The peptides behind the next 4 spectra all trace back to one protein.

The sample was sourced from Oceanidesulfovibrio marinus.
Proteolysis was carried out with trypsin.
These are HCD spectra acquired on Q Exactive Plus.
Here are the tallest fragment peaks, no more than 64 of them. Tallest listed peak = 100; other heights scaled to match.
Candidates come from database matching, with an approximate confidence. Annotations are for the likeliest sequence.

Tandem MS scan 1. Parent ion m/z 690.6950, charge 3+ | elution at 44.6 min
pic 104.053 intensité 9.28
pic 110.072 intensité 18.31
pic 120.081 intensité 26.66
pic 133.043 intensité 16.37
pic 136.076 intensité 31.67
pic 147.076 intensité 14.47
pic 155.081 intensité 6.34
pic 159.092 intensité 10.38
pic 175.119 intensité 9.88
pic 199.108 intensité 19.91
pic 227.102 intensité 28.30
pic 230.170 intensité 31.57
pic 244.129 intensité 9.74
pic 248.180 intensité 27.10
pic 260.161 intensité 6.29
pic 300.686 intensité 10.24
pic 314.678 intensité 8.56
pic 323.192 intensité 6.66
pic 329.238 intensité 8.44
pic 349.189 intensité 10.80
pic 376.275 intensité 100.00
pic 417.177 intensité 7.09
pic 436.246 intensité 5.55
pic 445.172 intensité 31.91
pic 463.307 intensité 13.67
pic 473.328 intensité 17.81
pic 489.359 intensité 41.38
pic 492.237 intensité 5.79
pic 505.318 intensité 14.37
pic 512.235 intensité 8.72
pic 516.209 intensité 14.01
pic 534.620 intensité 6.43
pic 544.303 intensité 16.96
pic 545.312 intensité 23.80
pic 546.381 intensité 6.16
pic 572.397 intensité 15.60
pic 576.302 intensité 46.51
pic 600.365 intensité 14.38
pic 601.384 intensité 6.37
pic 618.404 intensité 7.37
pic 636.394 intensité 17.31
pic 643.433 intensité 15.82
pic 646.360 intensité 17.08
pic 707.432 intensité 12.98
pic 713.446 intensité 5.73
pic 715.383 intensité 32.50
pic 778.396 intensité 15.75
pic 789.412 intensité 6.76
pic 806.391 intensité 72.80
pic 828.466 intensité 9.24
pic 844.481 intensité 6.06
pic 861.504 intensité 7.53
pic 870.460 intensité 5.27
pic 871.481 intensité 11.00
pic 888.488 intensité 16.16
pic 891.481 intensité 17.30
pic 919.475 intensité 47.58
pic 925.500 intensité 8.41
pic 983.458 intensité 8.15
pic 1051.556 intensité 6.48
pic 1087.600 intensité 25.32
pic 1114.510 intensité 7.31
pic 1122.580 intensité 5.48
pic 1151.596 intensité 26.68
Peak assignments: y1 +K[+229.1629] (376.275), y2 +L (489.359), y3 +M[+15.9949] (636.394), y4 +A (707.432), y5 +W[+31.9898] (925.500), y7 +PE (1151.596), y7^2 (576.302), b1 +[+229.1629]-V (329.238), b3 +TD (545.312), b4 +T (646.360), b5 +C[+57.0215] (806.391), b6 +I (919.475), y3-CH4SO (572.397), y4-CH4SO (643.433), y5-CH4SO (861.504), y7-CH4SO (1087.600), y7-CH4SO^2 (544.303), a5 (778.396), a6 (891.481), internal PEW[+31.9898] (445.172), internal PEW[+31.9898]A (516.209), Imm-M (104.053), Imm-C(cam) (133.043), Imm-W (159.092), tag ion (230.170)
Best candidate: [+229.1629]-VTDTC[+57.0215]IPEW[+31.9898]AM[+15.9949]LK[+229.1629] (0.90)

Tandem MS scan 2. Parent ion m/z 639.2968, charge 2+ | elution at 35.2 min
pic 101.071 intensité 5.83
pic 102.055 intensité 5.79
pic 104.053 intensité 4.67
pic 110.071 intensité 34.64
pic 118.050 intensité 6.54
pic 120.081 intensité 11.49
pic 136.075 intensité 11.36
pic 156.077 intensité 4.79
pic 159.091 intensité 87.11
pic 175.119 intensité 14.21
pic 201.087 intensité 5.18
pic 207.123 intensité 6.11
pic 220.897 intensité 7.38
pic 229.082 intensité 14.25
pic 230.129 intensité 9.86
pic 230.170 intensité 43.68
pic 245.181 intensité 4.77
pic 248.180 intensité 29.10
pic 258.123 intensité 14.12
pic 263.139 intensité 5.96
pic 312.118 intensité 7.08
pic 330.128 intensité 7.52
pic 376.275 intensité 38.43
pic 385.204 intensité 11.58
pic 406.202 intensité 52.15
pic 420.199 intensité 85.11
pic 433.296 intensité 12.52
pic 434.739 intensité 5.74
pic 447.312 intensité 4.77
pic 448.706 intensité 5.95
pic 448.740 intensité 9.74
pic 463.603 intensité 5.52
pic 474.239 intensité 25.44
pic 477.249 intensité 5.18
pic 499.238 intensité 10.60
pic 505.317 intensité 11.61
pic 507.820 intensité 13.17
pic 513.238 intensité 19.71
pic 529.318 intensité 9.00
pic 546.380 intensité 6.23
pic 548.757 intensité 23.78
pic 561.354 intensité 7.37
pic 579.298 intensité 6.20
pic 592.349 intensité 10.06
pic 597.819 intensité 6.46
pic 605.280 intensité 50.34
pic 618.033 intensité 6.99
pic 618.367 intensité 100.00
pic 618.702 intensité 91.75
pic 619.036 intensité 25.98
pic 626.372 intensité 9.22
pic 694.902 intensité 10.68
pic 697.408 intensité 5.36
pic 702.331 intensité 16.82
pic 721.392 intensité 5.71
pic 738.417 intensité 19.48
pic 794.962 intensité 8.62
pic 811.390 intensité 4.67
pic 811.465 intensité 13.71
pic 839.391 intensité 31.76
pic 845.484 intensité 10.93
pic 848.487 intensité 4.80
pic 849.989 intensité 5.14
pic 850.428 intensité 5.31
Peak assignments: b2 +[+229.1629]-ED (474.239), b3 +M (605.280), b4 +P (702.331), b5 +H (839.391), b5^2 (420.199), b6^2 +W (513.238), b7^2 +A (548.757), a5 (811.390), Imm-E (102.055), Imm-M (104.053), Imm-H (110.071), Imm-Y (136.075), Imm-W (159.091), tag ion (230.170)
Best candidate: [+229.1629]-EDMPHWAY (0.95)

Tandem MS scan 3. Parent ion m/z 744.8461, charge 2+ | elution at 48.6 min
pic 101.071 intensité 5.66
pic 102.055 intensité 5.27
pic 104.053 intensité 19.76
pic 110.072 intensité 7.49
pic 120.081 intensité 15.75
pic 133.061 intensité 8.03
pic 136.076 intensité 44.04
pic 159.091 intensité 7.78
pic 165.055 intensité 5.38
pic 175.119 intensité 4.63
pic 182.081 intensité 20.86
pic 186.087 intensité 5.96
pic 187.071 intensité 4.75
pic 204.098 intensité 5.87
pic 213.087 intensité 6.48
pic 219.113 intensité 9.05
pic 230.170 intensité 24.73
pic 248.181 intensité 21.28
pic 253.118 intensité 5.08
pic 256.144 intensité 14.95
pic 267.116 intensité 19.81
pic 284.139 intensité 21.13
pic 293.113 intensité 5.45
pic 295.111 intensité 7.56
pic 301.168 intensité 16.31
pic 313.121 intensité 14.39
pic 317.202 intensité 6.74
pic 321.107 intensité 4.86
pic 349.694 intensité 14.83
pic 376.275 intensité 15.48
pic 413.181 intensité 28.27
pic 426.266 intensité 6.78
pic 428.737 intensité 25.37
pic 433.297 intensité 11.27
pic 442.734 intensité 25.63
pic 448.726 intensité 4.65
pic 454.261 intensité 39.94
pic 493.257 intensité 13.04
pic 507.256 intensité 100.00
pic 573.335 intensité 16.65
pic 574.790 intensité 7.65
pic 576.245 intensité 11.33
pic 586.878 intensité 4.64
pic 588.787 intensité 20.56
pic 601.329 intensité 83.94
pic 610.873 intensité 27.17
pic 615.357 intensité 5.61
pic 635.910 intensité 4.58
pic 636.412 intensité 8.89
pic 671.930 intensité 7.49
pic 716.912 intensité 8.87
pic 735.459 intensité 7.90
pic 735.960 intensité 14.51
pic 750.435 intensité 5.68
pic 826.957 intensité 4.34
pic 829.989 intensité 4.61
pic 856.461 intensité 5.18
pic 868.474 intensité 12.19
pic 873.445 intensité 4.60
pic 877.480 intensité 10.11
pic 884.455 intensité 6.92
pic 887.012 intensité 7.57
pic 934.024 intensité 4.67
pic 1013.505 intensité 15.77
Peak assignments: y1 +Y (182.081), y2 +M (313.121), b1 +[+229.1629]-S (317.202), b2 +H (454.261), b3 +F (601.329), b4^2 +P (349.694), b5 +W (884.455), b5^2 (442.734), b6 +E (1013.505), b6^2 (507.256), b7^2 +Y (588.787), y2-H2O (295.111), a2 (426.266), a3 (573.335), a5 (856.461), internal PW-CO (256.144), internal PW (284.139), internal EY (293.113), internal PWE (413.181), internal PWEY (576.245), Imm-E (102.055), Imm-M (104.053), Imm-H (110.072), Imm-F (120.081), Imm-Y (136.076), Imm-W (159.091), tag ion (230.170)
Best candidate: [+229.1629]-SHFPWEYMY (0.99)

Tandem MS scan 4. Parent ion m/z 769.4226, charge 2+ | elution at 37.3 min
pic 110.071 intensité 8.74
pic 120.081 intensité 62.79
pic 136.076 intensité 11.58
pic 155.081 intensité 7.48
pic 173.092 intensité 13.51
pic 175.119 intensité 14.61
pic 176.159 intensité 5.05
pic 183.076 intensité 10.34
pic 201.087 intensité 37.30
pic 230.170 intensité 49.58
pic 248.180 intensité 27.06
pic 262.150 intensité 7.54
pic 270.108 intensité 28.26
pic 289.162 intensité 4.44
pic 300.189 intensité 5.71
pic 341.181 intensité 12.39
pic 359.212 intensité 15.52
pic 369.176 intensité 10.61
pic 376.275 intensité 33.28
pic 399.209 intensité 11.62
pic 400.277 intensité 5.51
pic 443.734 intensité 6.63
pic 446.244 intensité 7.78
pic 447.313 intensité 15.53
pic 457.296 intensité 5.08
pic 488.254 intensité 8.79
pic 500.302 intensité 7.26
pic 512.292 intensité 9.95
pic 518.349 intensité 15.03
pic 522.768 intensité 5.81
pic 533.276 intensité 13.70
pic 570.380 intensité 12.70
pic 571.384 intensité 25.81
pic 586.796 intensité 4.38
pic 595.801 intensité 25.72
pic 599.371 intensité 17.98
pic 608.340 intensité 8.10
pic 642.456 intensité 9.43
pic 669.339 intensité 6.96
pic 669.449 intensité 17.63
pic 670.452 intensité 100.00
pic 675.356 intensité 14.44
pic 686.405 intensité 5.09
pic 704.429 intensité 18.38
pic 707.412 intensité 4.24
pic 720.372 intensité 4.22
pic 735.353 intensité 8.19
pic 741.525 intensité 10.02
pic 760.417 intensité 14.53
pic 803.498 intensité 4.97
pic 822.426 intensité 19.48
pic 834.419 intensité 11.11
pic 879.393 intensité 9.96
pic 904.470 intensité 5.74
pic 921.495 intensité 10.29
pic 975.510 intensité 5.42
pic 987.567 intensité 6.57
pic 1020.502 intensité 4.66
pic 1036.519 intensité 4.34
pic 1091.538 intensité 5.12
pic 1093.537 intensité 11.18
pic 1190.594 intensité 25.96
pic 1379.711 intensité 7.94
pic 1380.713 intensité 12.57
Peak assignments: y1 +K[+229.1629] (376.275), y2 +A (447.313), y3 +A (518.349), y4 +W (704.429), y5 +V (803.498), b1 +[+229.1629]-E (359.212), b2 +S (446.244), b3 +S (533.276), b4 +W[+15.9949] (735.353), b5 +V (834.419), b6 +W (1020.502), b7 +A (1091.538), precursor-H2O^2 (760.417), tag ion (230.170)
Best candidate: [+229.1629]-ESSW[+15.9949]VWAAK[+229.1629] (0.90)

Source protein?
Deoxyhypusine synthase (DQK91_21460, A0A6P1ZAN3).

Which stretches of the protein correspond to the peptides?
VTDTCIPEWAMLK (111-123), SHFPWEYMY (141-149), ESSWVWAAK (166-174), EDMPHWAY (261-268).

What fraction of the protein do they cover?
Residue count: 39 covered of 323 total (12%).